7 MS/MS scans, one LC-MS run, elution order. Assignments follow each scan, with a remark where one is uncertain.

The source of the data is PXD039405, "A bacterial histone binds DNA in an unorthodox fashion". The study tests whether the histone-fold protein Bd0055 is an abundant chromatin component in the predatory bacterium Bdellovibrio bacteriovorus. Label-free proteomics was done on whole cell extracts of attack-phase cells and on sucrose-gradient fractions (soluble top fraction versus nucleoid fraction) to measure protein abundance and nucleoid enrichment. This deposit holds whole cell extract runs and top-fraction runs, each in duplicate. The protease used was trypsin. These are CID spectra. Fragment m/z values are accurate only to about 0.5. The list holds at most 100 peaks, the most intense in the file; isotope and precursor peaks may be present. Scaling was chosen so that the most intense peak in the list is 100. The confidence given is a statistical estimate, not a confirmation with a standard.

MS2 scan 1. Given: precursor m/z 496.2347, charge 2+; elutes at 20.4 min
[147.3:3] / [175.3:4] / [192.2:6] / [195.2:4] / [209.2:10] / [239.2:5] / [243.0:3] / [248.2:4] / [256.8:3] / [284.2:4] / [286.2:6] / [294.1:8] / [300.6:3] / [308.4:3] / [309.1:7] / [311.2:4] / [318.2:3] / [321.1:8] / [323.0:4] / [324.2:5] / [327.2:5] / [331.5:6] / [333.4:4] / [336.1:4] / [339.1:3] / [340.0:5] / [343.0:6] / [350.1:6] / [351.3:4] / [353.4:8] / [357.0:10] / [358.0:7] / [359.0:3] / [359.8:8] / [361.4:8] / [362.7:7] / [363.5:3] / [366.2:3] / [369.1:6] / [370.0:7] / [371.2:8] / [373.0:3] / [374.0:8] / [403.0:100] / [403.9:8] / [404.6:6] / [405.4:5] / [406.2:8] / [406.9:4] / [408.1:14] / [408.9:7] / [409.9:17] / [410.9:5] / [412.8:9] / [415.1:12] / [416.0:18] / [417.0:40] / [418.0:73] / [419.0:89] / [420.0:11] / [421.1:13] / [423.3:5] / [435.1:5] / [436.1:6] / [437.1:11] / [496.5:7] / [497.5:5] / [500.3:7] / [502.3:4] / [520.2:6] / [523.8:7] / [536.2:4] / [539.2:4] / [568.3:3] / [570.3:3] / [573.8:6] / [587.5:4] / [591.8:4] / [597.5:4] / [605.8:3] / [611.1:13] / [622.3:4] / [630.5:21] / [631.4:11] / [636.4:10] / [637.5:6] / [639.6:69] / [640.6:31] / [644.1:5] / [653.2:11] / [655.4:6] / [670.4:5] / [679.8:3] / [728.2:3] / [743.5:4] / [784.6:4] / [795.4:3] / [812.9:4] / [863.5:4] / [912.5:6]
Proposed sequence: no peptide assigned

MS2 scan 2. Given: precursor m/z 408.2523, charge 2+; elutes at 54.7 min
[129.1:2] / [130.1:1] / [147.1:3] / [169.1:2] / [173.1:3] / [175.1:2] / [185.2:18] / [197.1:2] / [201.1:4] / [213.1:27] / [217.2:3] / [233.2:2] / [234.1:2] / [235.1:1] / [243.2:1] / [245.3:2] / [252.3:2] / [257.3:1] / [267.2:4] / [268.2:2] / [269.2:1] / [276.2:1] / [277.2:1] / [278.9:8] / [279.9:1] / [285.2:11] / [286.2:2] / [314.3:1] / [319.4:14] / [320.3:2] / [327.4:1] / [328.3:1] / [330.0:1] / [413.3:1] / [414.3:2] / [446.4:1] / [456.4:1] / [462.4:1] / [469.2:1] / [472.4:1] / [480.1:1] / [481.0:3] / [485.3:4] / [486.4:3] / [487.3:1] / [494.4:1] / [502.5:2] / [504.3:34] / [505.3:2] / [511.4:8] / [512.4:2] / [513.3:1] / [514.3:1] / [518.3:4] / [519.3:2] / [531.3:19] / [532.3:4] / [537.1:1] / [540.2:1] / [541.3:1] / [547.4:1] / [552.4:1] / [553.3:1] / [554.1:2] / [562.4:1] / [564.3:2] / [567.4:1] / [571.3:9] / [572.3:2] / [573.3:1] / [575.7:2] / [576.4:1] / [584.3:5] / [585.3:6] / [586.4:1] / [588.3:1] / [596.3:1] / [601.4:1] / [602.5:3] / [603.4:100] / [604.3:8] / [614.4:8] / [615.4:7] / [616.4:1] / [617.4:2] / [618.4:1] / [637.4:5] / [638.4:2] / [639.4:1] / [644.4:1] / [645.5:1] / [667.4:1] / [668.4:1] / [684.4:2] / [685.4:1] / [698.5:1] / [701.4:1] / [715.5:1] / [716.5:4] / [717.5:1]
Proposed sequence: no confident match

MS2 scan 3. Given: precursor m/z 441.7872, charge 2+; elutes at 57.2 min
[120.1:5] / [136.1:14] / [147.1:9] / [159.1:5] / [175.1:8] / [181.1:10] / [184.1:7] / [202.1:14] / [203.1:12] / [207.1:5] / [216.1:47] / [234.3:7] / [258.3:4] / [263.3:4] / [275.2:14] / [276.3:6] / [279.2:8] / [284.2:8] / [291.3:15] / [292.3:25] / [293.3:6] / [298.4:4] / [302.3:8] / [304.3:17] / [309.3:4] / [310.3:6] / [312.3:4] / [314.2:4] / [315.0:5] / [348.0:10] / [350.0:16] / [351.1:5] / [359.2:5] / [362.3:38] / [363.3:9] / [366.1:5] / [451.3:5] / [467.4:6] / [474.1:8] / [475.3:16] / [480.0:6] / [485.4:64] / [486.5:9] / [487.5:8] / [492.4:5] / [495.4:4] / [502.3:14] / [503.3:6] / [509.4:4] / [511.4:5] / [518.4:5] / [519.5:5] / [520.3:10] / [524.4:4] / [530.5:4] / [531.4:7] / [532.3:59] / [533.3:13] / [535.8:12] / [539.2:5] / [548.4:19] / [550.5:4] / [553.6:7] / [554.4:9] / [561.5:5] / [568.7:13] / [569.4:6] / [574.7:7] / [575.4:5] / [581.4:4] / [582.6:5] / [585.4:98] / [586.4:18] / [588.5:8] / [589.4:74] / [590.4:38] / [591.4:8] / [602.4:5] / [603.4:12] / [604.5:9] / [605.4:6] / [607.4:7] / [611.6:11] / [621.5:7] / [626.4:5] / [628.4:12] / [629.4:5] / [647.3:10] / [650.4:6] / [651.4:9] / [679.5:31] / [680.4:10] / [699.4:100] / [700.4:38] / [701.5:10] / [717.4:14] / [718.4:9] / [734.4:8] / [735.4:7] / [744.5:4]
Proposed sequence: no reliable match

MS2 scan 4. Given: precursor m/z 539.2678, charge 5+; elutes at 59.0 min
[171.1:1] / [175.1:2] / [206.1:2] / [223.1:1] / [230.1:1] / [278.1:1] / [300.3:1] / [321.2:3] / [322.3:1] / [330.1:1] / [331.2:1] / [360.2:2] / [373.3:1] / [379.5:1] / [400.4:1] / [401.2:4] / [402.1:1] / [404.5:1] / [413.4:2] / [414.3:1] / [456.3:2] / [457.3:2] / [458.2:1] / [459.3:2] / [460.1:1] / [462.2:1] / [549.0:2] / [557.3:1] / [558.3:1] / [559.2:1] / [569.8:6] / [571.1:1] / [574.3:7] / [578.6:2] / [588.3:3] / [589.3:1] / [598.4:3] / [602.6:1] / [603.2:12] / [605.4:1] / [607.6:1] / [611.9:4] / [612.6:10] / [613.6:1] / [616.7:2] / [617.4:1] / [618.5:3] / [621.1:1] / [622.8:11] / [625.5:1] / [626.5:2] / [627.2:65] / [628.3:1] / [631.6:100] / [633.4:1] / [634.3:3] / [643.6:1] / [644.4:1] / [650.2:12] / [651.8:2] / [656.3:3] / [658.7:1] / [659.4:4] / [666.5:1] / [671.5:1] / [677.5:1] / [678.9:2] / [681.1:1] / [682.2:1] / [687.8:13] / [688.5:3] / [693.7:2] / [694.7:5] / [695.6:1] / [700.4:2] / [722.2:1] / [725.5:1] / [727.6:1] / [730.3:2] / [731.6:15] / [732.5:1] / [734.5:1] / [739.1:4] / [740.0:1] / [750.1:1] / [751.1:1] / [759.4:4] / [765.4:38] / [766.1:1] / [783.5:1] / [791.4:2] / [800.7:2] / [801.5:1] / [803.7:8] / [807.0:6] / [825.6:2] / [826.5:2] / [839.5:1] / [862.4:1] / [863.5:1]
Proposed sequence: no peptide assigned

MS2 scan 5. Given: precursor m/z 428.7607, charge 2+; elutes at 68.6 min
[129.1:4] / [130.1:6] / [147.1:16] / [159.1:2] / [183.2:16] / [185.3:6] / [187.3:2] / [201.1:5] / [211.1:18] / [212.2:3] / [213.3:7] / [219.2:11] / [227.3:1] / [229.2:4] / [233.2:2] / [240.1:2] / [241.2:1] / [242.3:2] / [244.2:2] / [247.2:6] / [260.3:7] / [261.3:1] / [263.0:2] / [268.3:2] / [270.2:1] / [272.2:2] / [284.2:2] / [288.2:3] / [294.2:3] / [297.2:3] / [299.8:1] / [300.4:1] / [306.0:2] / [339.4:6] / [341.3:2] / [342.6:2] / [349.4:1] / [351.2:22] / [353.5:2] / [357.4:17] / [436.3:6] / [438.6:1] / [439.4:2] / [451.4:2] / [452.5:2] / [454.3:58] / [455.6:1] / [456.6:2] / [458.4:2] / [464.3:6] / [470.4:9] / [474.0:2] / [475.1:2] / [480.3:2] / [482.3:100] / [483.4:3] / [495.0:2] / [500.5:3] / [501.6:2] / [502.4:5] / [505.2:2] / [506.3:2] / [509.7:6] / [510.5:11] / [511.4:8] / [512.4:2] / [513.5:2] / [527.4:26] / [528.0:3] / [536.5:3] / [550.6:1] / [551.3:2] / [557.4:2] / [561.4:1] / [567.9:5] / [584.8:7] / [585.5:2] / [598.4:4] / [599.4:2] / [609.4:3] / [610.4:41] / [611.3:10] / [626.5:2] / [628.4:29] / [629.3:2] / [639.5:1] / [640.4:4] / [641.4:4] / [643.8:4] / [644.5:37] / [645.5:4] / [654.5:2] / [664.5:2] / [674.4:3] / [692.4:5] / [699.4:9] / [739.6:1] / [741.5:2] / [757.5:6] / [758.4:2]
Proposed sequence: EVTGIPIK
Match confidence: 0.95
Peaks accounted for: y1 at 147.1, y2 at 260.3, y3 at 357.4, y4 at 470.4, y5 at 527.4, y6 at 628.4, b2 at 229.2, b5 at 500.5, y1-H2O at 129.1, y1-NH3 at 130.1, y5-NH3 at 510.5, b2-H2O at 211.1, b5-H2O at 482.3, b7-H2O at 692.4, a2 at 201.1, b5-H2O 13C at 483.4, y6 13C at 629.3

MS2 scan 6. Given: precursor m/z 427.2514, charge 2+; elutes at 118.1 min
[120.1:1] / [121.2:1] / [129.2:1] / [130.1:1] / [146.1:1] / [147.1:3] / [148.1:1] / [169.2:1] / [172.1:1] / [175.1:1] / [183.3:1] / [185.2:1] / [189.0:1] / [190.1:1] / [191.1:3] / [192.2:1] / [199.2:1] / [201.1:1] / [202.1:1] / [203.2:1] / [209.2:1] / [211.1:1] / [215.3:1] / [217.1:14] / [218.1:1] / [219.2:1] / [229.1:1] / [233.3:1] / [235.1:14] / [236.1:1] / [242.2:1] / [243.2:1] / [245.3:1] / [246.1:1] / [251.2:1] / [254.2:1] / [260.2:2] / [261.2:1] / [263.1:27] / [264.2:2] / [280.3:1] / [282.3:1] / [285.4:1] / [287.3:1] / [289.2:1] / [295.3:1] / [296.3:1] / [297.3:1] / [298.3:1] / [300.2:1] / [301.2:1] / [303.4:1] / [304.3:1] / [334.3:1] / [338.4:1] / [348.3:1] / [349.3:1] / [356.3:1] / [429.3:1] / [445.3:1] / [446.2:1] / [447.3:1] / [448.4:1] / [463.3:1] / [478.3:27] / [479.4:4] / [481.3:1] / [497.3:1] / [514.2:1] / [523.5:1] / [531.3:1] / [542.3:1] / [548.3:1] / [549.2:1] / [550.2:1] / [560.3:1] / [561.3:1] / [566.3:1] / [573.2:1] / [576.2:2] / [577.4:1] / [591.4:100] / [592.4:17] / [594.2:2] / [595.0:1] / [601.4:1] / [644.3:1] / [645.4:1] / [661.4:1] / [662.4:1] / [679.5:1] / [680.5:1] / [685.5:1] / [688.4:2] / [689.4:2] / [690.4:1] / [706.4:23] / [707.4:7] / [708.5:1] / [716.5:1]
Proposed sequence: unknown

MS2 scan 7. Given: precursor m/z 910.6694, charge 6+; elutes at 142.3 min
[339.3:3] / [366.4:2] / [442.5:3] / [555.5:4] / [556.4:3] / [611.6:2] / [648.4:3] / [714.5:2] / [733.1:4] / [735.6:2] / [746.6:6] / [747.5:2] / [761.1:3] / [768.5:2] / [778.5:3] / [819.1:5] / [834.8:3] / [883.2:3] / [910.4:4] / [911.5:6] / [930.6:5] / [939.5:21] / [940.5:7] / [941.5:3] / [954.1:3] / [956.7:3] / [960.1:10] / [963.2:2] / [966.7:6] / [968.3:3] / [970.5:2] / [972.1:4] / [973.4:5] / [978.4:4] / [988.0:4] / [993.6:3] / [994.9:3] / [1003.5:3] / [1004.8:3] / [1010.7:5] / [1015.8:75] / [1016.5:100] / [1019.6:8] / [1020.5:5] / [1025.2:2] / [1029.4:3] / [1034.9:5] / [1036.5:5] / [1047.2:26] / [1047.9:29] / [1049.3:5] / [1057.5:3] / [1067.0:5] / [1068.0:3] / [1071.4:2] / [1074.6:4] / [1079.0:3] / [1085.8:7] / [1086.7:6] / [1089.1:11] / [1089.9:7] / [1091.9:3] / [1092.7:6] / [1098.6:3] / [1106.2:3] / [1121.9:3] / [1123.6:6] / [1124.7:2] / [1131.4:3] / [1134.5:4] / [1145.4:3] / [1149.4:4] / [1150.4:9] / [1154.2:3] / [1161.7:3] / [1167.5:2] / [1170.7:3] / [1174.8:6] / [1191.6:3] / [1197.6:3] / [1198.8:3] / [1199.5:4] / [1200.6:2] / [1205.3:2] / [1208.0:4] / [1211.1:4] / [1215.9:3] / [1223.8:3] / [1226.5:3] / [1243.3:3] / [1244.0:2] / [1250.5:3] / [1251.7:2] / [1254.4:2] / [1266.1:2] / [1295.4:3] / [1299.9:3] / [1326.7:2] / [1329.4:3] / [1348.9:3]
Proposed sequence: unassigned